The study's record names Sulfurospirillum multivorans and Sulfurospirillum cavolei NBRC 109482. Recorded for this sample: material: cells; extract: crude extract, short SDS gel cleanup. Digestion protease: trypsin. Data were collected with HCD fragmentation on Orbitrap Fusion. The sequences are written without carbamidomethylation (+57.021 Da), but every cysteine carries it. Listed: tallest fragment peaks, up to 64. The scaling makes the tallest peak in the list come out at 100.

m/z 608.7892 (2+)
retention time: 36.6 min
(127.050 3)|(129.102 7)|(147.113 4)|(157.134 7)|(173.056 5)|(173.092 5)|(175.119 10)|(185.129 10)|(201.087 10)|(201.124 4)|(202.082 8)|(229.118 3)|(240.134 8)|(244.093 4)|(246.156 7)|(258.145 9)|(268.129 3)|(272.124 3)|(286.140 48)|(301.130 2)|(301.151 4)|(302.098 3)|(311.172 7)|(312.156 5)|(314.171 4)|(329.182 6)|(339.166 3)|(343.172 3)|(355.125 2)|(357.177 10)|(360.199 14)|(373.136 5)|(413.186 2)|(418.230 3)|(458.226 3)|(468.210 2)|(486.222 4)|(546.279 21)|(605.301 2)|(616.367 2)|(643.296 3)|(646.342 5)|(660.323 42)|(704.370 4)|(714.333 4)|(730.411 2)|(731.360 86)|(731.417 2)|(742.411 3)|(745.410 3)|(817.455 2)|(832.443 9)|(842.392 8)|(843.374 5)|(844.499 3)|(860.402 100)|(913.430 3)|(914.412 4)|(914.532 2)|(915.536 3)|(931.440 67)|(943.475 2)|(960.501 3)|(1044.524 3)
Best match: GDLAEANWNAR (very high, 99%)
Modifications: none; Elemental formula: C51H77N17O18; Theoretical neutral mass: 1215.5632 Da; Explained intensity: 82%; Backbone bonds with an ion: 9 of 10; Species: Sulfurospirillum multivorans; Neutral mass: 1215.564 Da; Residues whose order the peaks leave open: G1-D2
Fragment assignments:
175.119  y1
246.156  y2
360.199  y3
546.279  y4
660.323  y5
731.360  y6
860.402  y7
931.440  y8
1044.524  y9
173.056  b2
286.140  b3
357.177  b4
486.222  b5
343.172  y3-NH3
643.296  y5-NH3
714.333  y6-NH3
842.392  y7-H2O
843.374  y7-NH3
913.430  y8-H2O
914.412  y8-NH3
268.129  b3-H2O
339.166  b4-H2O
468.210  b5-H2O
258.145  a3
329.182  a4
458.226  a5
157.134  internal LA-CO
173.092  internal AE-CO
185.129  internal LA
201.087  internal AE
201.124  internal DL-CO
229.118  internal DL
272.124  internal AEA
301.130  internal NW
314.171  internal LAE
Looks chimeric with: SNVAINPSSVVK, charge 2, m/z 607.84; its peaks: y1 147.113, b2 202.082, b3 301.151, y6 616.367, y7 730.411, y9 914.532